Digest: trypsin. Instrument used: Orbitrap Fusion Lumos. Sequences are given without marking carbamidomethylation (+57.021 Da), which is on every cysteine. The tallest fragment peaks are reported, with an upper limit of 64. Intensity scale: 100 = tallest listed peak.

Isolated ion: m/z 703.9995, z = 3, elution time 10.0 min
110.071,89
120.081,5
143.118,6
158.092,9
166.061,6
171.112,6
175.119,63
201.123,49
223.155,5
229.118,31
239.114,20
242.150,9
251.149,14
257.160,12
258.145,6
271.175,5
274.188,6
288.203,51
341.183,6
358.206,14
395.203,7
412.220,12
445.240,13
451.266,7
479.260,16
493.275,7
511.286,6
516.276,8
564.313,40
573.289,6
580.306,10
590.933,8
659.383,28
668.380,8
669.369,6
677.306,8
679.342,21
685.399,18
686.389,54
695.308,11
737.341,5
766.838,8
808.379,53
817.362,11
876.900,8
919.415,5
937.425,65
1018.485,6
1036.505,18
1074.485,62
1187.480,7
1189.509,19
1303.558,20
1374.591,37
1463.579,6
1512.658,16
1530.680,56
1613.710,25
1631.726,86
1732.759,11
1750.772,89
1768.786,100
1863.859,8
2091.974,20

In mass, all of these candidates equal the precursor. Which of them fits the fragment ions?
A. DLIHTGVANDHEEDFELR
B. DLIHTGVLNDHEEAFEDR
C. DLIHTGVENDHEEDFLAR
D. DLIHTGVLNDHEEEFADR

DLIHTGVANDHEEDFELR, listed as A. Matched b and y ions per candidate: 17 for A, 9 for B, 9 for C and 9 for D.

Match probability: 99%
Fragment ions:
- y15, 1768.786
- y15-H2O, 1750.772
- immonium H, 110.071
- y14, 1631.726
- y7, 937.425
- y1, 175.119
- y8, 1074.485
- y13, 1530.680
- y6, 808.379
- y2, 288.203
- a2, 201.123
- y4, 564.313
- y11, 1374.591
- b2, 229.118
- y14-H2O, 1613.710
- y5, 679.342
- y10, 1303.558
- internal HT, 239.114
- y9, 1189.509
- b10, 1036.505
- y13-H2O, 1512.658
- b4, 479.260
- internal IH, 251.149
- b5, 580.306
- y1-NH3, 158.092
- y16-H2O, 1863.859
- a4, 451.266
- internal HTGV, 395.203
- internal VA, 171.112
- internal VA-CO, 143.118
- internal TGV, 258.145
- b10-H2O, 1018.485
- internal IH-CO, 223.155
- y2-NH3, 271.175
- y7-H2O, 919.415
- immonium F, 120.081